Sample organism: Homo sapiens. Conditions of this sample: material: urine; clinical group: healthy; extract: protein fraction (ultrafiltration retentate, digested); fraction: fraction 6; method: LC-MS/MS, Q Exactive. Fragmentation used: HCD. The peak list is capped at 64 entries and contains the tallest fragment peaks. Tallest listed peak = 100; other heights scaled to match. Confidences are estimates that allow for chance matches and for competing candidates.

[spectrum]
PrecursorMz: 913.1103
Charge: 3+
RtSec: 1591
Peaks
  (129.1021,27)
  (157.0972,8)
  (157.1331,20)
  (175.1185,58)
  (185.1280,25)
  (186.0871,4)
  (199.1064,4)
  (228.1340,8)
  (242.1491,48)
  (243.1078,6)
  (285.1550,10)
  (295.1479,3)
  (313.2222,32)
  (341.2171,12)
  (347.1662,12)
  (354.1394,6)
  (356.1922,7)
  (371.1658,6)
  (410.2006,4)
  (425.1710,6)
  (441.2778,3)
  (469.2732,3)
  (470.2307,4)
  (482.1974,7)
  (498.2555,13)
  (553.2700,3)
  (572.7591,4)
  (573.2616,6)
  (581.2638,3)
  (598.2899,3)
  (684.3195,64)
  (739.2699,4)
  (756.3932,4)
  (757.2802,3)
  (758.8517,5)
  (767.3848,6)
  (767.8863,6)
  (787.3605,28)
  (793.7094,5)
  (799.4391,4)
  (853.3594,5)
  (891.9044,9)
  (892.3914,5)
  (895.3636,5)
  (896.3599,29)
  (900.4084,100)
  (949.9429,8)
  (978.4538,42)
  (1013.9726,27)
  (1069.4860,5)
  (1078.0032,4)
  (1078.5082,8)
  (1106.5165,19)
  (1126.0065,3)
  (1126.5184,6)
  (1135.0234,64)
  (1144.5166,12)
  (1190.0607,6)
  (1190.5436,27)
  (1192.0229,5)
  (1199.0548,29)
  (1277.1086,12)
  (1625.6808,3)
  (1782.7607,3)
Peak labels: y1 +R (175.1185); y3 +GD (347.1662); y5 +PE (573.2616); y13(2+) (758.8517); y14(2+) +G (787.3605); y16(2+) +PE (900.4084); y17(2+) +V (949.9429); y18(2+) +G (978.4538); y19(2+) +A (1013.9726); y20(2+) +Q (1078.0032); y21(2+) +G (1106.5165); y22(2+) +G (1135.0234); y23(2+) +Q (1199.0548); b2 +AL (185.1280); b3 +G (242.1491); b4 +V (341.2171); b5 +Q (469.2732); y20-NH3(2+) (1069.4860); y22-NH3(2+) (1126.5184); y23-NH3(2+) (1190.5436); a2 (157.1331); a4 (313.2222); a5 (441.2778); int GV-CO (129.1021); int GV (157.0972); int QG (186.0871); int TP (199.1064); int VQ (228.1340); int QGG (243.1078); int GVQ (285.1550); int QAGV (356.1922); int QGGQ (371.1658); y20(2+) isotope (1078.5082)
First choice: ALGVQGGQAGVPEGPGFC[+57.0215]PQRTPEGDR
Estimated confidence: very strong, 99%
Alternative assignments: -
Mods: carbamidomethylation on C18
Calculated mass: 2736.3038 Da
Precursor mass error: +1.9 ppm
Share of listed intensity explained: 73%
Taxon: Homo sapiens
Stretches of unproven order: A1-L2, P12-E13, P15-T22, P23-E24, G25-D26